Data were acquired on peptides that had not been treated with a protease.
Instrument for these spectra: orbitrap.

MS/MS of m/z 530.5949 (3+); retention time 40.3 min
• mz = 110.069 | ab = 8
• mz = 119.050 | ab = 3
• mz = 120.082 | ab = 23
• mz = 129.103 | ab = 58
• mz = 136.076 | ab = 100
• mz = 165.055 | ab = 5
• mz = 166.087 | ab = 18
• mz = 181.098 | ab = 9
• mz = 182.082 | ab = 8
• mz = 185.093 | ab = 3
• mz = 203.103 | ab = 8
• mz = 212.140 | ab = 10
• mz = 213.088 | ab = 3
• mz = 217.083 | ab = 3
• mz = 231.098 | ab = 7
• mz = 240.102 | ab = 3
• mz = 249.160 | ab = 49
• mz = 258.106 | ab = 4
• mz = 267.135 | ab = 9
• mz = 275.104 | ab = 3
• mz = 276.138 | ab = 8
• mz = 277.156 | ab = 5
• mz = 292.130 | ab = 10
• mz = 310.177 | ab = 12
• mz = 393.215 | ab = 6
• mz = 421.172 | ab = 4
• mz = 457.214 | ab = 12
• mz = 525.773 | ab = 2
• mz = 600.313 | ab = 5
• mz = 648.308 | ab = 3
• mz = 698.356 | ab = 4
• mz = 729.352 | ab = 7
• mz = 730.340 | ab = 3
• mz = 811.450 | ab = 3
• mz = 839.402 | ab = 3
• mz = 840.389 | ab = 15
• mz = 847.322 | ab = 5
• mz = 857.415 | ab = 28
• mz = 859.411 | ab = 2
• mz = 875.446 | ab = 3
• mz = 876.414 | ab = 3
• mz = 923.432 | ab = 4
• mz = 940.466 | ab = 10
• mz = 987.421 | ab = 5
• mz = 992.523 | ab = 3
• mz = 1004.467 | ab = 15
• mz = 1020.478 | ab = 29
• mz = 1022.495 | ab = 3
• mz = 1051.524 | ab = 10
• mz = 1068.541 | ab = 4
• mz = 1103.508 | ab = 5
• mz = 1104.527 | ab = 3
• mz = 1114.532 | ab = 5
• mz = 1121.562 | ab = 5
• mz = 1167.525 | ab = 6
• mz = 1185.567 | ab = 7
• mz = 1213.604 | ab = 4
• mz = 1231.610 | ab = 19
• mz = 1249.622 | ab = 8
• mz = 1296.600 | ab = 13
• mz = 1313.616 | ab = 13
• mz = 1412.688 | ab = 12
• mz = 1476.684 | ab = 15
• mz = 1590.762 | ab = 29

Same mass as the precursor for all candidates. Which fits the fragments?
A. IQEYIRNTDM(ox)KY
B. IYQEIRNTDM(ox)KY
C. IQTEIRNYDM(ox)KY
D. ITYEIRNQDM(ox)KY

Answer: B
b and y ions that find a matching peak: 4 for A, 7 for B, 4 for C and 4 for D.

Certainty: 0.99
Fragment ions: 136.076 Y immonium, 182.082 y1, 249.160 a2, 277.156 b2, 310.177 y2, 393.215 b6-18(2+), 421.172 internal YQE, 457.214 y3, 648.308 y10-18(2+), 730.340 y11-17(2+), 992.523 y8-64, 1121.562 y9-64, 1185.567 y9, 1249.622 y10-64, 1296.600 y10-17, 1313.616 y10, 1412.688 y11-64, 1476.684 y11